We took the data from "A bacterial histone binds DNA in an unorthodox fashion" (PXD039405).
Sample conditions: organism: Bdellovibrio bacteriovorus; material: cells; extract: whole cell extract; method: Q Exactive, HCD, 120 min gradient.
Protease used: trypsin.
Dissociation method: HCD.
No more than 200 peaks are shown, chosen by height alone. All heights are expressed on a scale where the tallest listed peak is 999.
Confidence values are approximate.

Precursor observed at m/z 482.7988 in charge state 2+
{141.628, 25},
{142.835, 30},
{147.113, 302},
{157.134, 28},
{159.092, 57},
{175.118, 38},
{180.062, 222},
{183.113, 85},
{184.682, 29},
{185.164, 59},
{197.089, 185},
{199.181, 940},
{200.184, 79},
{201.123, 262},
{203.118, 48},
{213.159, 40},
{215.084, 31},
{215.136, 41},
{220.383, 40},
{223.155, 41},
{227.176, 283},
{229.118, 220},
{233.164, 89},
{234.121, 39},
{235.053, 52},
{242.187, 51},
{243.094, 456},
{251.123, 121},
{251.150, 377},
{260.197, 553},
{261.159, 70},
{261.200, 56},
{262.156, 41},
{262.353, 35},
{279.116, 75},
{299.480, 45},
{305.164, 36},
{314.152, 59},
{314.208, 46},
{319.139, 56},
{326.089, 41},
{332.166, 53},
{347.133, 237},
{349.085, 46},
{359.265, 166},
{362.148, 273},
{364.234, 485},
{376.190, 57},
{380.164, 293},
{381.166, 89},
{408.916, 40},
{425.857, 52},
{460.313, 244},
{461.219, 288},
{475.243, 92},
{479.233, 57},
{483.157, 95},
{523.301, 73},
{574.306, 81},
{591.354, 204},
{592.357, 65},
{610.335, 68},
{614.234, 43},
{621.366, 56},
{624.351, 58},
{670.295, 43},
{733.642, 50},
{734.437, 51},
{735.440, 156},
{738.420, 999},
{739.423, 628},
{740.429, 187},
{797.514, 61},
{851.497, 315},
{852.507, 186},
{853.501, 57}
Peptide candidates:
* ILFMTVLK (firm)
Modified residues: none | Chemical formula: C47H81N9O10S | Calculated monoisotopic mass: 963.5827 Da | Precursor mass error: +0.3 ppm | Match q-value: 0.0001 | Protein: Capsular polysaccharide synthesis enzyme Cap8M (capM, Q6MMD7) | Taxon: Bdellovibrio bacteriovorus | Precursor neutral mass: 963.583 Da | Order taken from the database: none
Explained peaks: 147.11 (y1), 183.11 (TV-H2O internal), 185.16 (VL-CO internal), 199.18 (a2), 200.18 (a2 13C), 201.12 (TV internal), 213.16 (VL internal), 227.18 (b2), 233.16 (LF-CO internal), 242.19 (y2-H2O), 251.12 (FM-CO internal), 260.20 (y2), 261.16 (LF internal), 261.20 (y2 13C), 279.12 (FM internal), 314.15 (MTV-H2O internal), 314.21 (TVL internal), 332.17 (MTV internal), 359.27 (y3), 380.16 (FMT internal), 381.17 (FMT internal 13C), 460.31 (y4), 479.23 (FMTV internal), 591.35 (y5), 592.36 (y5 13C), 738.42 (y6), 739.42 (y6 13C), 740.43 (y6 13C2), 851.50 (y7), 852.51 (y7 13C)